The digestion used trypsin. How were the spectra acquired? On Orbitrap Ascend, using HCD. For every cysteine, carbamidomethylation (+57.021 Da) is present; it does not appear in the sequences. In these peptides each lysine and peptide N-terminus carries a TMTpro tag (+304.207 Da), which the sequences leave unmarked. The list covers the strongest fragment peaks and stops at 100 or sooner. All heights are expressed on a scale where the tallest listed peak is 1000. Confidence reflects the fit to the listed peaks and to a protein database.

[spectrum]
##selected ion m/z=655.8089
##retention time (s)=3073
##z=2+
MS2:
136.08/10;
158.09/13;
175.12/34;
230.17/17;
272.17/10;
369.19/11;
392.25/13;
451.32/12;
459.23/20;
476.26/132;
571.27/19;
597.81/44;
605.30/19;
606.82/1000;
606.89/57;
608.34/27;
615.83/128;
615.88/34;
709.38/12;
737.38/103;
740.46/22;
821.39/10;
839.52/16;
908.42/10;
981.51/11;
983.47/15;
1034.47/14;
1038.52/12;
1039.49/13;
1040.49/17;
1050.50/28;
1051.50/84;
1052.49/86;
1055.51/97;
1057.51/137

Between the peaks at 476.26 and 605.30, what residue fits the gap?
A difference of 129.04 is observed; it matches glutamate (E), residue mass 129.04.

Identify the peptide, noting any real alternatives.
SFS(ph)EPFGR
Reliability: 0.95
Close rivals: nothing close

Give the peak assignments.
606.82 [parent-98(2+)]; 476.26 [y4]; 737.38 [b4-98]; 175.12 [y1]; 608.34 [b3-98]; 459.23 [y4-17]; 605.30 [y5]; 392.25 [b1]; 158.09 [y1-17]; 1038.52 [b7-98]; 981.51 [b6-98]; 821.39 [y7-98]

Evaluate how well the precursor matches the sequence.
We calculate m/z 655.8087, so the error is +0.3 ppm.